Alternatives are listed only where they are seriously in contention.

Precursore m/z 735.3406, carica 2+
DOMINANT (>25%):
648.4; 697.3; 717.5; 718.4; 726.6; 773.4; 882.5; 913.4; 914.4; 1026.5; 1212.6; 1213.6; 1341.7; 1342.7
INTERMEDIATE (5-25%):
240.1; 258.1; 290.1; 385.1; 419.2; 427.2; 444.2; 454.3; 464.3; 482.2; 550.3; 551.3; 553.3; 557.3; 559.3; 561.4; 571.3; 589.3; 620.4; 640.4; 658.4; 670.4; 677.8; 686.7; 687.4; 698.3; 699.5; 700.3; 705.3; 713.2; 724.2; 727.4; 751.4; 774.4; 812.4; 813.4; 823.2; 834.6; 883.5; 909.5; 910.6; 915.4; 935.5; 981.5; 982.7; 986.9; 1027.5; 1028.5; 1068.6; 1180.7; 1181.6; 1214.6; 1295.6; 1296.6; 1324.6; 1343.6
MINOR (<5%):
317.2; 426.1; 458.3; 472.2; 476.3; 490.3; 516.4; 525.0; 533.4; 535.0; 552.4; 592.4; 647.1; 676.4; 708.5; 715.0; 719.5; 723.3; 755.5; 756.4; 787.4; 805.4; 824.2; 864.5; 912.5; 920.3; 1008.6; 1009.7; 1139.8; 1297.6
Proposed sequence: KEWLTN(deam)FMEDR, confident, 99%
Modified residues: deamidation on N6 | Molecular formula: C65H96N16O21S | Calculated mass: 1468.6657 Da | Intensity explained: 50% | Bond coverage: 10 of 10
Marked peaks:
258.1 → b2
290.1 → y2
419.2 → y3
427.2 → b3-NH3
444.2 → b3
550.3 → y4
557.3 → b4
640.4 → b5-H2O
648.4 → b10²⁺
658.4 → b5
697.3 → y5
698.3 → y5+i
726.6 → precursor-H2O²⁺
755.5 → b6-H2O
773.4 → b6
774.4 → b6+i
812.4 → y6
813.4 → y6+i
913.4 → y7
914.4 → y7+i
1008.6 → y8-H2O
1026.5 → y8
1027.5 → y8+i
1180.7 → b9
1181.6 → b9+i
1212.6 → y9
1213.6 → y9+i
1295.6 → b10
1296.6 → b10+i
1324.6 → y10-NH3
1341.7 → y10
1342.7 → y10+i

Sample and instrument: The sample material stems from Homo sapiens. Sample conditions: strain: HEK293 (protein source); material: recombinant deubiquitinated TOP2B protein, gel band; treatment: ERK2 kinase; method: nano C18 LC-MS/MS, LTQ-Orbitrap Velos Pro, CID top-10. Digestion of the proteins employed trypsin. Spectra were acquired by CID fragmentation. Fragment tolerance: 0.5 m/z.